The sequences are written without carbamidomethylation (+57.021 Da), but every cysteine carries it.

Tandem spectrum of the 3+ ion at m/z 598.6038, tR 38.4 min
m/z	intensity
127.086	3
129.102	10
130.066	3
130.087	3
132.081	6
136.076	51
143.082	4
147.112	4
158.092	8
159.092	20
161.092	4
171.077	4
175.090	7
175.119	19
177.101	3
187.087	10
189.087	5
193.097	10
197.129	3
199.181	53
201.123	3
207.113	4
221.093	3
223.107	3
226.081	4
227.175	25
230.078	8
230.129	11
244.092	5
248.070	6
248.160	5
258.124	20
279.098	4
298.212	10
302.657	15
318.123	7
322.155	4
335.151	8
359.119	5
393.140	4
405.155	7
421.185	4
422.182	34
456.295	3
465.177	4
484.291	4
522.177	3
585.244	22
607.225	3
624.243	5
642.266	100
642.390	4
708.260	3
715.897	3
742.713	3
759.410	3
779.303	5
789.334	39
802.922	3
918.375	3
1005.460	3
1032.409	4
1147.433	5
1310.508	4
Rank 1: LIAWYDNEFGYSCR
Chance of being right: 99%
Alternative assignments: nothing close
Modified residues: only the fixed ones | Explained intensity: 78%
Peaks accounted for: imm. Y (136.076), y1-NH3+ (158.092), imm. W (159.092), y1+ (175.119), int(GY-CO) (193.097), a2+ (199.181), int(GY) (221.093), int(NE-H2O) (226.081), b2+ (227.175), int(DN) (230.078), int(AW-CO) (230.129), int(NE) (244.092), int(SC) (248.070), int(AW) (258.124), int(YD) (279.098), b3+ (298.212), y2-NH3+ (318.123), y2+ (335.151), int(DNE) (359.119), int(YDN) (393.140), y3-NH3+ (405.155), int(AWY) (421.185), y3+ (422.182), a4+ (456.295), int(WYD) (465.177), b4+ (484.291), y4+ (585.244), y5+ (642.266), y6+ (789.334), y7+ (918.375), b8+ (1005.460), y8+ (1032.409), y10+ (1310.508)

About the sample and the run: Sampled organism(s): Echinococcus multilocularis. Recorded for this sample: material: metacestode vesicle tissue; method: nanoLC C18, Q Exactive, data-dependent label-free. Enzymatic digestion was performed using trypsin. The peptide ions were fragmented by HCD.